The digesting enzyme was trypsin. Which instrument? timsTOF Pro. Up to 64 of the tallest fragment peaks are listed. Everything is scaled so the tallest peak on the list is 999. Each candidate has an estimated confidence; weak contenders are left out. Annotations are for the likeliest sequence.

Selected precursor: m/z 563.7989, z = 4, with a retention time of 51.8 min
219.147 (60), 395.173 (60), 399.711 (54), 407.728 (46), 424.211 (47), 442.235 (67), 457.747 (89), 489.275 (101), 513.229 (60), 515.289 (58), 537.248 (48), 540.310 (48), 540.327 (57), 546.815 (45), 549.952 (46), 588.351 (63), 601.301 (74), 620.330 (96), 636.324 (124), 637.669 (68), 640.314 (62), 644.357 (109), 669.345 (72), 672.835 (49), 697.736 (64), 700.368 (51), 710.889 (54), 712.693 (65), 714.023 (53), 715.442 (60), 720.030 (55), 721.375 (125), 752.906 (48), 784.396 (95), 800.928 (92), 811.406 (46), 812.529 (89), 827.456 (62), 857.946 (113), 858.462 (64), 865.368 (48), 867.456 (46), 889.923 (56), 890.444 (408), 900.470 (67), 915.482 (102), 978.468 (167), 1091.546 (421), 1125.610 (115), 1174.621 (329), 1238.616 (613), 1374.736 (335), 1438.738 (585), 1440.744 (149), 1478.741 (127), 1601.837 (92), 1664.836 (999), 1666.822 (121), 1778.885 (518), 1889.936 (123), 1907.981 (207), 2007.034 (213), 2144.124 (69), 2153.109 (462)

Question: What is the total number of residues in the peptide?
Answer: Its length is 18 residues.

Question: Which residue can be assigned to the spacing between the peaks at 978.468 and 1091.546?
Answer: Here the gap is 113.078, a match for leucine or isoleucine (L/I) with its residue mass of 113.084.

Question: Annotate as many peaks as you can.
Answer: 1664.836 [y13]; 1238.616 [y9]; 1438.738 [y11]; 1778.885 [y14]; 2153.109 [y17]; 1091.546 [y8]; 1374.736 [y11-64]; 1174.621 [y9-64]; 978.468 [y7]; 636.324 [y15(3+)]; 1889.936 [y15-17]; 784.396 [y12(2+)]; 669.345 [y16(3+)]; 442.235 [b8-18(2+)]; 588.351 [b5]; 219.147 [a2]; 407.728 [b7(2+)]

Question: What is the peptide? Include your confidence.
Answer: VFVKNPESLFLLEEM(+15.99)RER 99%